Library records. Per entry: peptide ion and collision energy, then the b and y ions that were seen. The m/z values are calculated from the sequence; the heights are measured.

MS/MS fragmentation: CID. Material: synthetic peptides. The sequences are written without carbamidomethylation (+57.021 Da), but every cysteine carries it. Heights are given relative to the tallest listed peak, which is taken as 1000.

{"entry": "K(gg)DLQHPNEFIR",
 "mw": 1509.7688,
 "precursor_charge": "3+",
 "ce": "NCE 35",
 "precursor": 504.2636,
 "msms": [[388.208, 1000, "y6++"], [577.309, 400, "y9++"], [736.374, 240, "b5"], [775.410, 210, "y6"], [634.823, 200, "y10++"], [456.738, 170, "y7++"], [564.314, 80, "y4"], [358.172, 70, "b2"], [368.690, 70, "b5++"], [678.357, 70, "y5"], [435.271, 50, "y3"], [599.315, 50, "b4"], [471.256, 40, "b3"], [474.238, 40, "b7++"], [520.767, 40, "y8++"], [668.836, 40, "b10++"], [175.119, 30, "y1"], [612.294, 30, "b9++"], [288.203, 20, "y2"], [300.161, 20, "b4++"], [538.760, 20, "b8++"], [912.469, 20, "y7"], [417.217, 10, "b6++"]]}

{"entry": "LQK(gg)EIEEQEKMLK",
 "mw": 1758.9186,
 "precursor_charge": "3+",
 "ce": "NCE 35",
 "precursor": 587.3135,
 "msms": [[759.895, 1000, "y11++"], [750.872, 470, "b11++"], [823.925, 360, "y12++"], [556.783, 270, "b8++"], [638.826, 270, "y10++"], [807.414, 260, "b12++"], [574.305, 220, "y9++"], [453.242, 210, "y7++"], [484.288, 180, "b3"], [242.150, 150, "b2"], [519.332, 150, "y4"], [648.375, 120, "y5"], [242.648, 100, "b3++"], [613.330, 90, "b4"], [776.433, 90, "y6"], [855.457, 90, "b6"], [391.237, 80, "y3"], [685.352, 80, "b10++"], [726.414, 80, "b5"], [905.476, 80, "y7"], [260.197, 70, "y2"], [388.720, 60, "y6++"], [517.763, 60, "y8++"], [428.232, 50, "b6++"], [492.753, 50, "b7++"], [621.304, 50, "b9++"], [1034.519, 30, "y8"], [1147.603, 30, "y9"], [363.711, 20, "b5++"], [984.500, 20, "b7"], [1241.601, 20, "b9"], [324.691, 10, "y5++"]]}

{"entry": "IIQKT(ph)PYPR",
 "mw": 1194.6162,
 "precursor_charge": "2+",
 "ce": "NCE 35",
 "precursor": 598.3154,
 "msms": [[532.288, 1000, "y4"], [483.329, 540, "b4"], [355.234, 480, "b3"], [272.172, 470, "y2"], [485.231, 370, "y7++"], [541.773, 330, "y8++"], [924.459, 270, "b7"], [841.397, 220, "y6"], [664.343, 180, "b5"], [227.175, 150, "b2"], [713.302, 150, "y5"], [511.260, 100, "b8++"], [969.455, 100, "y7"], [435.235, 70, "y3"], [357.155, 50, "y5++"], [462.733, 50, "b7++"], [761.396, 50, "b6"], [175.119, 40, "y1"], [242.168, 40, "b4++"], [421.202, 40, "y6++"], [266.648, 30, "y4++"], [1021.512, 30, "b8"], [381.202, 20, "b6++"]]}

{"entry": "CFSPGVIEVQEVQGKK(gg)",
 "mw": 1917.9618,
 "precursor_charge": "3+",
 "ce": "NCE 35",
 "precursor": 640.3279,
 "msms": [[806.439, 1000, "y14++"], [762.923, 740, "y13++"], [446.272, 650, "y3"], [673.399, 400, "y5"], [574.331, 330, "y4"], [395.138, 320, "b3"], [802.442, 260, "y6"], [890.408, 230, "b8"], [308.106, 210, "b2"], [761.365, 210, "b7"], [648.281, 200, "b6"], [261.156, 190, "y1"], [515.288, 180, "y8++"], [930.500, 150, "y7"], [579.809, 110, "y9++"], [714.396, 100, "y12++"], [989.476, 90, "b9"], [389.251, 80, "y2"], [465.754, 70, "y7++"], [829.914, 60, "b15++"], [879.973, 60, "y15++"], [1029.569, 50, "y8"], [1246.577, 50, "b11"], [549.213, 40, "b5"], [1117.535, 30, "b10"], [337.203, 20, "y5++"], [401.725, 20, "y6++"], [685.886, 20, "y11++"], [1158.611, 20, "y9"], [1345.646, 20, "b12"], [287.669, 10, "y4++"], [1473.704, 10, "b13"]]}

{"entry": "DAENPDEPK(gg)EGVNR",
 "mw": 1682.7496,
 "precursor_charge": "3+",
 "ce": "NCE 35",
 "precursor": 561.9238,
 "msms": [[627.807, 1000, "y10++"], [684.829, 660, "y11++"], [457.246, 560, "y7++"], [749.350, 560, "y12++"], [445.252, 140, "y4"], [430.157, 120, "b4"], [574.294, 100, "y5"], [771.279, 90, "b7"], [187.071, 70, "b2"], [316.114, 70, "b3"], [579.281, 40, "y9++"], [620.260, 40, "b10++"], [521.767, 30, "y8++"], [527.210, 30, "b5"], [289.162, 20, "y2"], [388.230, 20, "y3"], [408.720, 20, "y6++"], [642.237, 20, "b6"], [755.326, 20, "b13++"], [913.485, 20, "y7"], [648.771, 10, "b11++"], [784.869, 10, "y13++"]]}

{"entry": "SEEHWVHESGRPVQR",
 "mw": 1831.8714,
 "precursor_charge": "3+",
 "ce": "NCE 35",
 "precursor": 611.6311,
 "msms": [[675.855, 1000, "y11++"], [582.815, 824, "y10++"], [744.384, 588, "y12++"], [808.906, 485, "y13++"], [400.230, 427, "y7++"], [464.752, 162, "y8++"], [829.887, 162, "b14++"], [499.299, 147, "y4"], [667.797, 147, "b11++"], [669.263, 147, "b5"], [483.183, 132, "b4"], [768.331, 103, "b6"], [1034.433, 74, "b8"], [799.453, 59, "y7"], [453.199, 44, "b7++"], [905.390, 44, "b7"], [217.082, 29, "b2"], [356.714, 29, "y6++"], [328.204, 15, "y5++"], [765.858, 15, "b13++"]]}

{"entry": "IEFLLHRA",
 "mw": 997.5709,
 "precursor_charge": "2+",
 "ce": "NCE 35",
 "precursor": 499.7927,
 "msms": [[455.269, 1000, "b7++"], [378.729, 770, "y6++"], [756.452, 660, "y6"], [383.215, 530, "y3"], [443.251, 340, "y7++"], [390.202, 290, "b3"], [243.134, 260, "b2"], [609.383, 190, "y5"], [753.429, 140, "b6"], [246.156, 100, "y2"], [496.299, 100, "y4"], [885.494, 70, "y7"], [616.370, 30, "b5"], [248.653, 20, "y4++"]]}

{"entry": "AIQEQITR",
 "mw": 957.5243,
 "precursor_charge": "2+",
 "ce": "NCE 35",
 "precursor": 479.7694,
 "msms": [[387.709, 1000, "y6++"], [774.410, 510, "y6"], [646.352, 370, "y5"], [276.167, 270, "y2"], [185.128, 200, "b2"], [175.119, 190, "y1"], [683.372, 160, "b6"], [784.420, 160, "b7"], [389.251, 150, "y3"], [313.187, 140, "b3"], [517.309, 140, "y4"], [442.230, 90, "b4"], [570.288, 70, "b5"], [444.251, 50, "y7++"], [323.680, 30, "y5++"], [259.158, 20, "y4++"]]}

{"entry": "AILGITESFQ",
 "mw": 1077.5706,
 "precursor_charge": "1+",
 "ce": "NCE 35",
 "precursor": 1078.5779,
 "msms": [[932.509, 1000, "b9"], [785.440, 729, "b8"], [894.457, 695, "y8"], [611.267, 475, "y5"], [698.408, 475, "b7"], [781.373, 390, "y7"], [355.234, 119, "b4"], [381.177, 119, "y3"], [468.318, 119, "b5"], [569.366, 119, "b6"], [724.351, 102, "y6"], [510.219, 68, "y4"]]}